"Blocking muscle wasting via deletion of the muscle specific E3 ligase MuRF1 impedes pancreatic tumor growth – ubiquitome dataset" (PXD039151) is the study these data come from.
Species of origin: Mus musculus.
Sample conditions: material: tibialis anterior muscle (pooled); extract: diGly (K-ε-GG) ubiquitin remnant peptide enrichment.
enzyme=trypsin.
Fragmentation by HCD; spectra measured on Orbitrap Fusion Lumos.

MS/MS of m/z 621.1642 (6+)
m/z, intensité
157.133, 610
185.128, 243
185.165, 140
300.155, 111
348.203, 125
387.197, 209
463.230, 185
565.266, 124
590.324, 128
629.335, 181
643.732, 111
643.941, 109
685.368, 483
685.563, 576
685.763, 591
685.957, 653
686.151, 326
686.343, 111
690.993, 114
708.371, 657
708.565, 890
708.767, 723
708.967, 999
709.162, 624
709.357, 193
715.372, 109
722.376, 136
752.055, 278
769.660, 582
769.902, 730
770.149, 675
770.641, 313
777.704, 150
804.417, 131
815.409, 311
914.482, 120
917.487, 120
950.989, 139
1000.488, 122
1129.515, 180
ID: ALDPLHPPGPPKDLHHVDVDKTEVSLVWNKPDR (confidence 0.90)
Molecular formula: C168H261N47O49; Calculated mass: 3720.9376 Da; Intensity explained: 15%; Bonds covered: 8 of 32; Source protein: Titin (Ttn, A2ASS6); Position in protein: 19192-19224; Protein's organism: Mus musculus; Measured neutral mass: 3720.942 Da
Labelled peaks: 387.197 = y3, 629.335 = y5, 815.409 = y6, 914.482 = y7, 722.376 = y12++, 950.989 = y16++, 185.128 = b2, 300.155 = b3, 157.133 = a2